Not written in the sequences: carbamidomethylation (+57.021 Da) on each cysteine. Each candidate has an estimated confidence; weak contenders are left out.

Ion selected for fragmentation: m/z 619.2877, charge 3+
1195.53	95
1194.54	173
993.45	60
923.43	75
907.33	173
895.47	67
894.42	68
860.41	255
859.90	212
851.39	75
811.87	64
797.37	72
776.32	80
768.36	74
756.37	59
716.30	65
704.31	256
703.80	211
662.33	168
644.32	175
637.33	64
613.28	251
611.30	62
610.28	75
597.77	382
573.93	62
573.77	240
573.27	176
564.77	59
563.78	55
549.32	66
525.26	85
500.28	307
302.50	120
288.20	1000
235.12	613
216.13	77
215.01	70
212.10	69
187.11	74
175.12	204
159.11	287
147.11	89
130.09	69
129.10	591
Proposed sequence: HPSKPDPNGECHPDLR
How sure: 0.99
Alternatives: none close
Modifications: only the fixed ones; Mass error: -1.0 ppm; Cleavages seen: 9 of 15; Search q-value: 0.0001; Neutral mass: 1854.841 Da
Identified fragments: 175.12 = y1, 212.10 = PN internal, 216.13 = SK internal, 235.12 = b2, 288.20 = y2, 500.28 = y4, 525.26 = PSKPD internal, 597.77 = y10^2+, 613.28 = p-18^3+, 637.33 = y5, 644.32 = b6-18, 662.33 = b6, 703.80 = y12^2+, 704.31 = y12^2+ 13C, 776.32 = b14-17^2+, 797.37 = y6, 851.39 = y15-17^2+, 859.90 = y15^2+, 860.41 = y15^2+ 13C, 1194.54 = y10

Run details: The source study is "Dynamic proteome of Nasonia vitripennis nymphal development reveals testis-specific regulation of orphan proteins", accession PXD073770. Organism(s): Nasonia vitripennis. The protease used was trypsin. Analysis was carried out on Q Exactive HF.